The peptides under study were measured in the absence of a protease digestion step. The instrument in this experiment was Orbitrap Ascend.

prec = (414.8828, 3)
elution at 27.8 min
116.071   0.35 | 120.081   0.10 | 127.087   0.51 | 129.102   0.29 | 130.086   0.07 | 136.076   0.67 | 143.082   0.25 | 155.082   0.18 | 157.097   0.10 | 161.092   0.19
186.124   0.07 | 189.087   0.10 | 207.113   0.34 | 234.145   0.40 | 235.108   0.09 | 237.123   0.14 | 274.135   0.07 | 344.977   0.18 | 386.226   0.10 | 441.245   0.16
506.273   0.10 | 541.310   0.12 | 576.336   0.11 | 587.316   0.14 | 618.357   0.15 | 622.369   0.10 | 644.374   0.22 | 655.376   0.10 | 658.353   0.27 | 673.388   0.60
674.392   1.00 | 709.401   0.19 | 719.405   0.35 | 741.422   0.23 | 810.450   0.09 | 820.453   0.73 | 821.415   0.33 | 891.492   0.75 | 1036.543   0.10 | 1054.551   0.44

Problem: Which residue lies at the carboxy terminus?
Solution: K, that is, lysine.

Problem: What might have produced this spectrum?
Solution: STYATTIRDSK
How sure: 0.99
Close rivals: none

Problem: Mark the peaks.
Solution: 129.102: y1-H2O, 130.086: y1-NH3, 136.076: imm. Y, 161.092: a2, 189.087: b2, 234.145: y2, 618.357: y5, 719.405: y6, 820.453: y7, 891.492: y8, 1036.543: y9-H2O, 1054.551: y9